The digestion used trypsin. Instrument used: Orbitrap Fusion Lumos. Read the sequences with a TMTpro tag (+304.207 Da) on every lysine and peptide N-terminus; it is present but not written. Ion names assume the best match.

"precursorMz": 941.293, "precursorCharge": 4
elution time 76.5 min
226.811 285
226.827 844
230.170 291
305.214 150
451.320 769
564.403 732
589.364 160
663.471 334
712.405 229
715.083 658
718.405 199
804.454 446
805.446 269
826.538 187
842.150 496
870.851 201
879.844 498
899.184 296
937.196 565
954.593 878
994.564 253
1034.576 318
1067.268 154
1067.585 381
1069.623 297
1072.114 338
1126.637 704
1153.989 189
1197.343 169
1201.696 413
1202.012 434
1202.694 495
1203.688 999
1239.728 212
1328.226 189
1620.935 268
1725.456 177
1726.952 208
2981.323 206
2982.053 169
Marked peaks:
* 954.593 = y6
* 451.320 = y1
* 564.403 = y2
* 715.083 = b11^3
* 879.844 = b16^3
* 842.150 = b15^3
* 804.454 = b14^3
* 1072.114 = b11^2
* 663.471 = y3
* 712.405 = b8^2
* 718.405 = b4
* 826.538 = y4
* 589.364 = b3
* 305.214 = whole tag
Best match: ANVESGKEWTKPGNLIGNGAYVLK
Assignment confidence: probable, 90%
Mods: only the fixed ones | Calculated mass: 3761.1622 Da | Neutral mass: 3761.143 Da | Residues the ladder does not order: A1-V3, S5-E8, W9-K11, P12-N14, G17-N18, G19-A20